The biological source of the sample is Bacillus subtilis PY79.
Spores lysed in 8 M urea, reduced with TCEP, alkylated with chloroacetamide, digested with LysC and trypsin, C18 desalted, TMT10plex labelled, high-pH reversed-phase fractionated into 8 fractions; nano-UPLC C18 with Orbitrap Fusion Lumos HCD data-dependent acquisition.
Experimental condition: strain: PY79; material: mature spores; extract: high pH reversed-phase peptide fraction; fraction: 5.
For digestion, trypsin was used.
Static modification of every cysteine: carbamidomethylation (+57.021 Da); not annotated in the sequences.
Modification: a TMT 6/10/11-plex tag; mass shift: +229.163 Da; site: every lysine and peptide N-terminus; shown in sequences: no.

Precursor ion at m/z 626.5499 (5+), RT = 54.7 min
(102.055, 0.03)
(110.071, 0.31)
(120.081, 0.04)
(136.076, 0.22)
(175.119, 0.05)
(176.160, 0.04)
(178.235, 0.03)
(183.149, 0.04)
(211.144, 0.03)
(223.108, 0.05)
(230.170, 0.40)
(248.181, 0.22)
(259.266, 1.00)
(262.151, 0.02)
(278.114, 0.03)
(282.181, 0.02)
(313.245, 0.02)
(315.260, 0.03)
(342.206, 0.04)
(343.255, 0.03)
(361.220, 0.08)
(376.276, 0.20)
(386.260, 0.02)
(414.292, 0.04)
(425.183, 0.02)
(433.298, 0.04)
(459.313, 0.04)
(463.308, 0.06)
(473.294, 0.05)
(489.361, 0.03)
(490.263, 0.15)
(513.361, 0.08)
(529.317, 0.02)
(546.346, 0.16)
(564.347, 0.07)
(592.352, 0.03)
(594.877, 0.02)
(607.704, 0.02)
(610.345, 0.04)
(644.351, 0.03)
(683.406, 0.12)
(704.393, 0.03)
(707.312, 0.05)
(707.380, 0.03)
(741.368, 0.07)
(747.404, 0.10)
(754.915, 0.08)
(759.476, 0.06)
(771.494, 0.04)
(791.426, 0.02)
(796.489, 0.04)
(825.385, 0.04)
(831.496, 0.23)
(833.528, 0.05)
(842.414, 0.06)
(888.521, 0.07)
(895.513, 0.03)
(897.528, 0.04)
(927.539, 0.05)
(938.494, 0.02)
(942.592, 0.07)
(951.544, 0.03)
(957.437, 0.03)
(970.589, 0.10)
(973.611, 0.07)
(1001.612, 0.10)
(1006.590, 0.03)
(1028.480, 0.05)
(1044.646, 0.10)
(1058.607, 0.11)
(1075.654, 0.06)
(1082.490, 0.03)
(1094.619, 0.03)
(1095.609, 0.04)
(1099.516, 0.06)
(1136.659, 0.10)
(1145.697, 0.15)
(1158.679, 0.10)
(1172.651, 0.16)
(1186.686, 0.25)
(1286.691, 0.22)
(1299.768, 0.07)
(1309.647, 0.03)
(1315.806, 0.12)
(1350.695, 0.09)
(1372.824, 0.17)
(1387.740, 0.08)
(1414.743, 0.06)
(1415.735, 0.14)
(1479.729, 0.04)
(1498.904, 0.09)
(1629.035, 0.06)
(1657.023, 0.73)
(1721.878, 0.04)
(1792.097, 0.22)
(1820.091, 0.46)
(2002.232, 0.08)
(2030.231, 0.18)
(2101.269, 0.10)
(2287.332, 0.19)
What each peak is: 175.12 y1+ +R | 262.15 y2+ +S | 361.22 y3+ +V | 490.26 y4+ +E | 741.37 y6+ +NH | 842.41 y7+ +T | 957.44 y8+ +D | 1028.48 y9+ +A | 1099.52 y10+ +A | 1309.65 y12+ +PL | 831.50 b3+ +KEN[+0.9840] | 888.52 b4+ +G | 1001.61 b5+ +L | 1186.69 b7+ +GQ | 1299.77 b8+ +L | 1657.02 b9+ +K | 1820.09 b10+ +Y | 2030.23 b12+ +PL | 2101.27 b13+ +A | 2287.33 b15+ +AD | 825.39 y7-NH3+ | 1082.49 y10-NH3+ | 973.61 a5+ | 1629.04 a9+ | 1792.10 a10+ | 2002.23 a12+ | 282.18 PLA internal | 102.06 immonium E | 110.07 immonium H | 136.08 immonium Y | 230.17 intact tag
Putative peptide: KEN[+0.9840]GLGQLKYPLAADTNHEVSR
Probability correct: 98%
Not ruled out: none
Calculated mass: 3127.7234 Da | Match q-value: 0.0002 | Source protein: Putative peroxiredoxin YkuU (ykuU, O34564) | Measured neutral mass: 3127.713 Da | Order not fixed by the main ion series: K1-N3, G6-Q7, P11-L12, N17-H18